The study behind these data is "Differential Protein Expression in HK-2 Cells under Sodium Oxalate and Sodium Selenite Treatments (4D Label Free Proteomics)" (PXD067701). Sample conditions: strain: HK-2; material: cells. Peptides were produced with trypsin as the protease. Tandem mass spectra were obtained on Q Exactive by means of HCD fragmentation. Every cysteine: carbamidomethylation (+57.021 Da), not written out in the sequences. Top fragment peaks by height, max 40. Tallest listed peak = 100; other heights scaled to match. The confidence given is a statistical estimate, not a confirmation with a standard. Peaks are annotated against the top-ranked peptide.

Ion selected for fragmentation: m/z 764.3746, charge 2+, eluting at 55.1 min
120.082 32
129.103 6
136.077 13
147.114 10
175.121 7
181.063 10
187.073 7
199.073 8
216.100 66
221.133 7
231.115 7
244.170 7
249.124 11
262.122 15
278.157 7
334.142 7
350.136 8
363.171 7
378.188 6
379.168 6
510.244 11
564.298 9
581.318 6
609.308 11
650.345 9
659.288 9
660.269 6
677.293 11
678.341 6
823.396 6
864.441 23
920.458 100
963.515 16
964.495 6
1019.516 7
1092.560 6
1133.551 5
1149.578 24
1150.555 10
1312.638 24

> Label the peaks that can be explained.
y1 (147.114) | y2 (278.157) | y5 (650.345) | y7 (864.441) | y8 (963.515) | y9 (1092.560) | y10 (1149.578) | y11 (1312.638) | b2 (216.100) | b3 (379.168) | y1-H2O (129.103) | b2-NH3 (199.073) | Imm-Y (136.077)

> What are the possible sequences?
SQYGEVVDCVIMK
Estimated confidence: 0.99
Other contenders: n/a

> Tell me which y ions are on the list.
y1, y2, y5, y7, y8, y9, y10 and y11.